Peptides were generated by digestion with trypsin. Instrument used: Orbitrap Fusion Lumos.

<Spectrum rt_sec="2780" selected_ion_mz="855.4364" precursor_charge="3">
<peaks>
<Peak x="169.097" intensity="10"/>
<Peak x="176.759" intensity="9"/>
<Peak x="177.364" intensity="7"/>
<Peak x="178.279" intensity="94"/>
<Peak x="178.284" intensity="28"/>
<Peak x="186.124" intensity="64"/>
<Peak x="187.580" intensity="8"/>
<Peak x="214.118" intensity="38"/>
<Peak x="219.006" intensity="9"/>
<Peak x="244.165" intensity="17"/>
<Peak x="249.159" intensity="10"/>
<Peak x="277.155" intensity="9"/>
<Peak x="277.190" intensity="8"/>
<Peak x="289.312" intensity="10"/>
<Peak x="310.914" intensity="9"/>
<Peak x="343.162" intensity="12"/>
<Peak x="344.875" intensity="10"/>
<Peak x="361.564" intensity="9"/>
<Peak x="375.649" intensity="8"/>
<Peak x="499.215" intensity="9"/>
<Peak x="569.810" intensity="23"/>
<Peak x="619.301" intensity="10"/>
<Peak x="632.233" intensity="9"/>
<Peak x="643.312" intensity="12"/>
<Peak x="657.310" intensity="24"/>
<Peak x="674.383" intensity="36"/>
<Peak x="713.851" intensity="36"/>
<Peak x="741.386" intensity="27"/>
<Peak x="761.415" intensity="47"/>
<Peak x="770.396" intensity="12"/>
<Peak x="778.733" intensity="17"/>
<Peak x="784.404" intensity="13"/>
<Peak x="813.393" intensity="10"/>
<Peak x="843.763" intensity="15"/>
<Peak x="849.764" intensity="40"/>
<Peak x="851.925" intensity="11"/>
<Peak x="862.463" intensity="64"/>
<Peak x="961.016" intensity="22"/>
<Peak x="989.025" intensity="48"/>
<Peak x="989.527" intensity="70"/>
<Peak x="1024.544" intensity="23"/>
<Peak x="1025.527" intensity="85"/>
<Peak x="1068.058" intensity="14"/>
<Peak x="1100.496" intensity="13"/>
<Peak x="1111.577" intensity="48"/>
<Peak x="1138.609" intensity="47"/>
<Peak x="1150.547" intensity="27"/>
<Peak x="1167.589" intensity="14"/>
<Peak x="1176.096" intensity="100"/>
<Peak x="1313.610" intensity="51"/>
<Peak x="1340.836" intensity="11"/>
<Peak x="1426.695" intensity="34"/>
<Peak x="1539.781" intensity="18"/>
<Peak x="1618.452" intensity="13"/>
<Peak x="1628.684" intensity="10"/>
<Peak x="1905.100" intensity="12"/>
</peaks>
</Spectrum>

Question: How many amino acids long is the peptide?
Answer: Peptide length = 25 residues.

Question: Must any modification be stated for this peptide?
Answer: The answer is no.

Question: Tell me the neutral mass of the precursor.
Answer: First m/z − 1.00728, then × 3: 2563.287 Da.

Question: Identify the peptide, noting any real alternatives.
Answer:
#1 NVESSAGPHSLAYIIYTSGSTGKPK, probability 0.99

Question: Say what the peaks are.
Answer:
244.165 y2
674.383 y7
761.415 y8
862.463 y9
1025.527 y10
1138.609 y11
569.810 y11++
989.025 y19++
1024.544 y20++
1068.058 y21++
1111.577 y22++
741.386 y22+++
1176.096 y23++
784.404 y23+++
214.118 b2
343.162 b3
1150.547 b12
1313.610 b13
657.310 b13++
1426.695 b14
713.851 b14++
1539.781 b15
770.396 b15++
851.925 b16++
1167.589 y23-NH3++
499.215 b5-H2O
186.124 a2
849.764 parent-NH3+++
249.159 int. YI-CO
277.155 int. YI
989.527 y19++ 13C